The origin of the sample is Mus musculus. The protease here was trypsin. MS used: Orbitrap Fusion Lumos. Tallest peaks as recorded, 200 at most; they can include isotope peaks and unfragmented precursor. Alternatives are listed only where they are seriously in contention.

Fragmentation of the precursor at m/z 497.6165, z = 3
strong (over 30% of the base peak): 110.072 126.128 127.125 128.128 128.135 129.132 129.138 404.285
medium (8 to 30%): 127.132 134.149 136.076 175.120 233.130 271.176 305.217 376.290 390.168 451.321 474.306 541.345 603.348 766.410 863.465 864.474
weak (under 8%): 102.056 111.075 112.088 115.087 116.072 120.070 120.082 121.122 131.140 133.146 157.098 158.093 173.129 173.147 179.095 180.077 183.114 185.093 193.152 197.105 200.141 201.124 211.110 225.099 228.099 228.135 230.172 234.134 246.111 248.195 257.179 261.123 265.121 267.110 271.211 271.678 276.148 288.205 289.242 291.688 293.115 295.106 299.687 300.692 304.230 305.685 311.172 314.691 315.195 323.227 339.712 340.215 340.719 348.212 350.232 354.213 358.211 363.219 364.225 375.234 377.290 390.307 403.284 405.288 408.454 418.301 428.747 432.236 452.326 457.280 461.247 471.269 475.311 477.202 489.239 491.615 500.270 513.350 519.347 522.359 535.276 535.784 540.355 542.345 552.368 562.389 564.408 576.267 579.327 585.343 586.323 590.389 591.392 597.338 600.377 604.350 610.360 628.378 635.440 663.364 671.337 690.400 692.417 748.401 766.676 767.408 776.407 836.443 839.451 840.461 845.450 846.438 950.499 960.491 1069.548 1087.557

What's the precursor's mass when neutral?
With 1.00728 as the proton mass, (m/z − 1.00728) × 3 = 1489.828 Da.

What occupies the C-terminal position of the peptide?
That is arginine (R).

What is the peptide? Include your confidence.
(tmtpro)-VHSPYEVSIR (confident, 99%)

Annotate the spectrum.
y1+ +R 175.120, y2+ +I 288.205, y3+ +S 375.234, y4+ +V 474.306, y5+ +E 603.348, y6+ +Y 766.410, y7+ +P 863.465, y7++ 432.236, y8+ +S 950.499, y9+ +H 1087.557, b1+ +(tmtpro)-V 404.285, b2+ +H 541.345, b2++ 271.176, b3+ +S 628.378, b3++ 314.691, b4++ +P 363.219, y1-NH3+ 158.093, y3-NH3+ 358.211, y4-NH3+ 457.280, y5-H2O+ 585.343, y5-NH3+ 586.323, y6-H2O+ 748.401, y7-H2O+ 845.450, y7-NH3+ 846.438, y9-H2O+ 1069.548, y9-H2O++ 535.276, b3-H2O+ 610.360, b3-H2O++ 305.685, b4-H2O++ 354.213, b6-H2O++ 500.270, a1+ 376.290, a2+ 513.350, a3+ 600.377, precursor-H2O+++ 491.615, int(SP-CO) 157.098, int(SI-CO) 173.129, int(SI-H2O) 183.114, int(SP) 185.093, int(HS-CO) 197.105, int(SI) 201.124, int(HS) 225.099, int(PY-CO) 233.130, int(PY) 261.123, int(YE-CO) 265.121, int(YE) 293.115, int(PYE) 390.168, int(SPYE) 477.202, int(PYEV) 489.239, int(PYEVS) 576.267, imm(E) 102.056, imm(H) 110.072, imm(R-NH3) 112.088, imm(Y) 136.076, tag ion 305.217, reporter ion 126.128, reporter ion 127.125, reporter ion 127.132, reporter ion 128.128, reporter ion 128.135, reporter ion 129.132, reporter ion 129.138, reporter ion 131.140, reporter ion 133.146, reporter ion 134.149, imm(H) M+1 111.075, int(PY-CO) M+1 234.134, b2++ M+1 271.678, b3++ M+1 315.195, a1+ M+1 377.290, b1+ M+1 405.288, y4+ M+1 475.311, b2+ M+1 542.345, y5+ M+1 604.350, y6+ M+1 767.408, y7+ M+1 864.474

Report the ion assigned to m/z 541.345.
That's b2+ at m/z 541.345, in other words the first 2 residues (VH), charge 1+.